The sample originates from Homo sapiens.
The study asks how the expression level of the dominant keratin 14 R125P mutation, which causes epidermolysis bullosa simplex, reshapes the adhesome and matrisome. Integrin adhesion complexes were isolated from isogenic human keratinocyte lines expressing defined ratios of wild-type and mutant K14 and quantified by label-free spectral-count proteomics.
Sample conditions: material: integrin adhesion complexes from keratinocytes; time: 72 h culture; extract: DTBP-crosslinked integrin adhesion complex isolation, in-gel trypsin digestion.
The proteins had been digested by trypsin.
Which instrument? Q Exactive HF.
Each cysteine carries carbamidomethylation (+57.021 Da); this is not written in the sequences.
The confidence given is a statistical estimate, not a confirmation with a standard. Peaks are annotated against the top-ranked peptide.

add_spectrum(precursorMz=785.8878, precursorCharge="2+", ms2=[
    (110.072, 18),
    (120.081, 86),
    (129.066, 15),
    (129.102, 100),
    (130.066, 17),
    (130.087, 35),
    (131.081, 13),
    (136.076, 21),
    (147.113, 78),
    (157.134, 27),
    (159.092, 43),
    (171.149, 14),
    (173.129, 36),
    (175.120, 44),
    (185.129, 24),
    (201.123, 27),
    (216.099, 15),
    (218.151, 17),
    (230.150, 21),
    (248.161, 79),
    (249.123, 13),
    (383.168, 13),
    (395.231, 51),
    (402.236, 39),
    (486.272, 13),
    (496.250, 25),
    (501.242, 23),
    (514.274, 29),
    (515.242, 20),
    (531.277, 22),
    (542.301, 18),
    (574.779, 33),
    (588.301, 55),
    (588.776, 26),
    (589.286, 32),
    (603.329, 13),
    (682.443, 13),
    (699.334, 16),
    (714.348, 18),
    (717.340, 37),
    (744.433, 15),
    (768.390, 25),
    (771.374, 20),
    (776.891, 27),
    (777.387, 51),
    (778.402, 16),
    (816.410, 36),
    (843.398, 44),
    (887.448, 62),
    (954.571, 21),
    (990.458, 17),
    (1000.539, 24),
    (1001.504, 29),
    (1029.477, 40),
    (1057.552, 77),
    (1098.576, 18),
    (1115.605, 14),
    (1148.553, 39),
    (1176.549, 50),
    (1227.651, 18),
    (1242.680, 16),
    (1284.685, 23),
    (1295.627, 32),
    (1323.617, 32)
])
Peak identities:
y1 +K	147.11
y2 +T	248.16
y3 +F	395.23
y4 +F	542.30
b4	514.27
b6 +AE	714.35
b7 +E	843.40
b8 +W	1029.48
b8 2+	515.24
b9 +F	1176.55
b9 2+	588.78
b10 +F	1323.62
y1-H2O	129.10
y1-NH3	130.09
y2-H2O	230.15
a9	1148.55
a10	1295.63
immonium F	120.08
immonium W	159.09
Best hit: NRKDAEEWFFTK
Probability correct: 99%
Chemical formula: C72H103N19O21; Calculated mass: 1569.7576 Da; Explained intensity: 42%; Backbone bonds with an ion: 7 of 11; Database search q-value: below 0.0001; Protein: Keratin, type I cytoskeletal 14 (KRT14, P02533); Residues whose order the peaks leave open: N1-D4, A5-E6